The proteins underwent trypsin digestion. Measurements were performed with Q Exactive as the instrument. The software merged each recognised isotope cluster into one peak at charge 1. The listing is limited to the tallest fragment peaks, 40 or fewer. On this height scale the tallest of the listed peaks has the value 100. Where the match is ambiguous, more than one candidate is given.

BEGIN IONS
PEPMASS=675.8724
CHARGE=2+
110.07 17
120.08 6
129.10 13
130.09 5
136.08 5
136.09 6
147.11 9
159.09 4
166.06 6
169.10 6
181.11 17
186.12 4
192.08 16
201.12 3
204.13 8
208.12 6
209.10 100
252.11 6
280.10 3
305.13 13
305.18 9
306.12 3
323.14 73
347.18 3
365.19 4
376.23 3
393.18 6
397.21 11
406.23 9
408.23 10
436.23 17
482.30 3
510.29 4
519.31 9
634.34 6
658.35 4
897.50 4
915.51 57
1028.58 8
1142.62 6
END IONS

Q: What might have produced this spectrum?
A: AHNIPALDLTTGK [near certain]

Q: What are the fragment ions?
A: [(209.10, "b2+"), (323.14, "b3+"), (915.51, "y9+"), (436.23, "b4+"), (181.11, "a2+"), (110.07, "immonium H"), (129.10, "y1-H2O+"), (305.13, "b3-H2O+"), (397.21, "int(PALD)"), (408.23, "a4+"), (406.23, "y4+"), (519.31, "y5+"), (147.11, "y1+"), (305.18, "y3+"), (204.13, "y2+"), (169.10, "int(PA)"), (634.34, "y6+"), (252.11, "int(HN)"), (130.09, "y1-NH3+"), (510.29, "int(PALDL)"), (897.50, "y9-H2O+"), (365.19, "int(HNI)"), (186.12, "y2-H2O+"), (306.12, "b3-NH3+")]

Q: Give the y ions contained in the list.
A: y1, y2, y3, y4, y5, y6 and y9.